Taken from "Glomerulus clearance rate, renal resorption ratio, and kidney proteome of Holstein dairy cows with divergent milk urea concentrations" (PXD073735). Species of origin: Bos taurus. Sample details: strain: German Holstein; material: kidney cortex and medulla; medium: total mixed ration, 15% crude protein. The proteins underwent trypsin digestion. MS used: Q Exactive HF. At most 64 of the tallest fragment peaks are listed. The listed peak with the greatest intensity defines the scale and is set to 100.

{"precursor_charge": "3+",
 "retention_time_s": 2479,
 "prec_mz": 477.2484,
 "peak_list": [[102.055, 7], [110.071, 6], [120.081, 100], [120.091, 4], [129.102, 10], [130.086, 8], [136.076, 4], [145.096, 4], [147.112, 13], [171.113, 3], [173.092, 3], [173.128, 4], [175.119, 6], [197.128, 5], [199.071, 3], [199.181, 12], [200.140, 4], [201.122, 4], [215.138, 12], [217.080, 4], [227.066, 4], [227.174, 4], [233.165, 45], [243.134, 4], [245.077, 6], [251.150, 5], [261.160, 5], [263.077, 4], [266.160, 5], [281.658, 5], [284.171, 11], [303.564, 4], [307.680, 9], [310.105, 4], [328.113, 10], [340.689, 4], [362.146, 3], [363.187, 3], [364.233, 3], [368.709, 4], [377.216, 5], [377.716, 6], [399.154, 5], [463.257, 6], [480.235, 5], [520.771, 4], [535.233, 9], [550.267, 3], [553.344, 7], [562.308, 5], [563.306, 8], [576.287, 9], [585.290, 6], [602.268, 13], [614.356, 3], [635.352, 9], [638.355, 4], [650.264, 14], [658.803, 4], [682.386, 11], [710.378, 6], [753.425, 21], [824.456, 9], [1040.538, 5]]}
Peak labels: y1 +K at 147.11; y2 +H at 284.17; y4 +K(fo)L at 553.34; y5 +E at 682.39; y6 +A at 753.43; y6(2+) at 377.22; y7 +A at 824.46; y8(2+) +T at 463.26; y9 +D at 1040.54; y9(2+) at 520.77; y10(2+) +E at 585.29; b2 +FI at 261.16; y1-18 at 129.10; y1-17 at 130.09; y2-18 at 266.16; y10-18(2+) at 576.29; a2 at 233.17; TA-28 internal at 145.10; TA internal at 173.09; DT-18 internal at 199.07; IE-28 internal at 215.14; DT internal at 217.08; ED-18 internal at 227.07; IE internal at 243.13; ED internal at 245.08; LH internal at 251.15; immonium E at 102.06; immonium H at 110.07; immonium F at 120.08
Leading candidate: FIEDTAAEK(fo)LHK
Match confidence: 90%
Mods: formylation on K9
Elemental formula: C64H100N16O21
Error: -1.1 ppm
Backbone bonds with an ion: 9 of 11
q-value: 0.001
Species: Bos taurus
Measured neutral mass: 1428.723 Da
Residues the ladder does not order: F1-I2, K9-L10